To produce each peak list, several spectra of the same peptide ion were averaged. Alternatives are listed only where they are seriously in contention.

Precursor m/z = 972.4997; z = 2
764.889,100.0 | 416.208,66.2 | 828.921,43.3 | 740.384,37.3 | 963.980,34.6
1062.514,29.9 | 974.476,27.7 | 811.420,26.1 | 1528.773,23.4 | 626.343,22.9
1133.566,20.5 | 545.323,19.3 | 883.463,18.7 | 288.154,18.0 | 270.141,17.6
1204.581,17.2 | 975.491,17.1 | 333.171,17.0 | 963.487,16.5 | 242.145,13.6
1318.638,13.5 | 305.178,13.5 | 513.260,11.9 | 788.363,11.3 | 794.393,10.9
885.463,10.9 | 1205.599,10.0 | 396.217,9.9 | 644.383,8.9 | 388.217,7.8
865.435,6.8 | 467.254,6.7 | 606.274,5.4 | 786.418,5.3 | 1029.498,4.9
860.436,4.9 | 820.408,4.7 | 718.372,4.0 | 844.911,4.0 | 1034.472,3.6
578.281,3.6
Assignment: SSLQPLNAASSDEVLVEGK, almost certain
Formula: C82H138N22O32
Calculated mass: 1942.9848 Da
Bonds covered: 12 of 18
Explained peaks:
764.889  y15++
416.208  b4
828.921  y16++
740.384  b7
963.980  parent-NH3++
1062.514  y10
811.420  b8
1528.773  y15
626.343  b6
1133.566  y11
545.323  y5
288.154  b3
270.141  b3-H2O
1204.581  y12
975.491  y9
333.171  y3
963.487  parent-H2O++
242.145  internal-LQ
1318.638  y13
513.260  b5
794.393  b8-NH3
885.463  y17++
1205.599  y12 isotope
396.217  internal-PLNA
644.383  y6
388.217  a4
865.435  b9-NH3
467.254  internal-PLNAA
820.408  y16-NH3++

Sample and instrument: organism=Zea mays. MS/MS fragmentation: CID.